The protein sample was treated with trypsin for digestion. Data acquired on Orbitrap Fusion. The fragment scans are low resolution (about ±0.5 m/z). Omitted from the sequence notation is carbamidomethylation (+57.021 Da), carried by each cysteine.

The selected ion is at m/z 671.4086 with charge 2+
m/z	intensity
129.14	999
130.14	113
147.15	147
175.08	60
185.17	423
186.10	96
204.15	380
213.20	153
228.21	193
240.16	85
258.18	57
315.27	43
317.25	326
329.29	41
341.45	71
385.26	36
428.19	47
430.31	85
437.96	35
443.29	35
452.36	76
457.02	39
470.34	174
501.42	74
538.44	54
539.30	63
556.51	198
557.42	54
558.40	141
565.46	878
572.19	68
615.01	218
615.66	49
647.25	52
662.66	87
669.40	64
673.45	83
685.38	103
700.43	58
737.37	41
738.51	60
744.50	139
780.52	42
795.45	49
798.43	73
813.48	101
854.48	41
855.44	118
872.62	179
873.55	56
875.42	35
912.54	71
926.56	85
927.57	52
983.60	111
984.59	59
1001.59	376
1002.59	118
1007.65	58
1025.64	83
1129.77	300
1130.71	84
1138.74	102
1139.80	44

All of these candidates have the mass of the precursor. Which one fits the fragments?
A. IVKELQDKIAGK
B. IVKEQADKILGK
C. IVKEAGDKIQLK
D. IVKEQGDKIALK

Choose B, IVKEQADKILGK.

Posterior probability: 99%
Interpreted peaks: 129.14 y1-H2O | 147.15 y1 | 185.17 a2 | 204.15 y2 | 213.20 b2 | 317.25 y3 | 430.31 y4 | 452.36 b4-H2O | 470.34 b4 | 501.42 y9++ | 556.51 y10-H2O++ | 558.40 y5 | 565.46 y10++ | 615.01 y11++ | 662.66 precursor-H2O++ | 669.40 b6 | 673.45 y6 | 744.50 y7 | 854.48 y8-H2O | 855.44 y8-NH3 | 872.62 y8 | 873.55 y8 iso1 | 912.54 b8 | 983.60 y9-H2O | 1001.59 y9 | 1002.59 y9 iso1 | 1007.65 b9-H2O | 1025.64 b9 | 1129.77 y10 | 1130.71 y10 iso1 | 1138.74 b10 | 1139.80 b10 iso1